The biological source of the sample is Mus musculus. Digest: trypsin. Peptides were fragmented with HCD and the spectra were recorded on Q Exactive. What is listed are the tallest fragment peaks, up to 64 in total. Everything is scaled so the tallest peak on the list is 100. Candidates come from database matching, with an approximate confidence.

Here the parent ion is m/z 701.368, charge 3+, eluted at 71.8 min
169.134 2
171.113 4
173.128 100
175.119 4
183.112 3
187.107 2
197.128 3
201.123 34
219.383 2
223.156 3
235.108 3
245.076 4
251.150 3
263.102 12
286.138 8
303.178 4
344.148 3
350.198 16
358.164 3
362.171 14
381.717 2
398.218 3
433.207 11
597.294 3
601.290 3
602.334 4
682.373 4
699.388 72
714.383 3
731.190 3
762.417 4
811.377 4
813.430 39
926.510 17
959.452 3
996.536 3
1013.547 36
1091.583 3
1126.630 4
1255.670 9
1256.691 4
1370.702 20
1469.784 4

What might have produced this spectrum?
TVFDVAVDELSLNPGK[GG]QR
Confidence: almost certain

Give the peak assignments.
175.119 y(1)
303.178 y(2)
602.334 y(4)
699.388 y(5)
350.198 y(5)^2+
813.430 y(6)
926.510 y(7)
1013.547 y(8)
1126.630 y(9)
1255.670 y(10)
1370.702 y(11)
1469.784 y(12)
201.123 b(2)
183.112 b(2)-H2O
714.383 b(7)-H2O
173.128 a(2)
171.113 int. VA
235.108 int. FD-CO
245.076 int. DE
263.102 int. FD
286.138 int. DVA
362.171 int. VFD
433.207 int. FDVA